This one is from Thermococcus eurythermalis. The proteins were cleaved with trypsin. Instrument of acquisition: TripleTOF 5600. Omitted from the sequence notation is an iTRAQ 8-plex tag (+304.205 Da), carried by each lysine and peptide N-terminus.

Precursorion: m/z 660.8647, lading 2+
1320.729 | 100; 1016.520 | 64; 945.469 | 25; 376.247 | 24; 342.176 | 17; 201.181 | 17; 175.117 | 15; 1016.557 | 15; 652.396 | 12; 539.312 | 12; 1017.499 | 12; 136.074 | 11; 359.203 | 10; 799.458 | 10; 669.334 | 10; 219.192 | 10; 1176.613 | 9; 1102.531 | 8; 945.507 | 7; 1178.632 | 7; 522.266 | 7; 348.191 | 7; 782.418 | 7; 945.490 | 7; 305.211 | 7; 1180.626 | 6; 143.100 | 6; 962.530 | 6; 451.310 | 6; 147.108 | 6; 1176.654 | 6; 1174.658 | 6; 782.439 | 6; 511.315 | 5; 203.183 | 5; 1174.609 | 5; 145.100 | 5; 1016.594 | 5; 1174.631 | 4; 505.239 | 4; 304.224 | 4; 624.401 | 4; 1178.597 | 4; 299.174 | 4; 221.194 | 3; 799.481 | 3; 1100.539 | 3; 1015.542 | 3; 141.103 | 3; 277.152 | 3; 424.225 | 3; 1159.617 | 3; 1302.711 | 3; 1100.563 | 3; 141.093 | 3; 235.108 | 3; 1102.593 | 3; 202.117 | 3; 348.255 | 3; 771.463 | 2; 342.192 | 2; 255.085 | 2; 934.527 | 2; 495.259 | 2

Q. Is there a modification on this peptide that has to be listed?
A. No, none.

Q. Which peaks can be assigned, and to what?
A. 136.074 [imm Y], 175.117 [y1], 305.211 [tag ion], 342.176 [y3-17], 348.255 [a1], 359.203 [y3], 376.247 [b1], 424.225 [YLF internal], 505.239 [y4-17], 511.315 [a2], 522.266 [y4], 539.312 [b2], 624.401 [a3], 652.396 [b3], 669.334 [y5], 782.418 [y6], 799.458 [b4], 934.527 [a5], 962.530 [b5], 1320.729 [parent]

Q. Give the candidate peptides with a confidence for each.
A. AYLFYPSR
Probability: 0.99

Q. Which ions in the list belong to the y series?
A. y1, y3, y4, y5 and y6.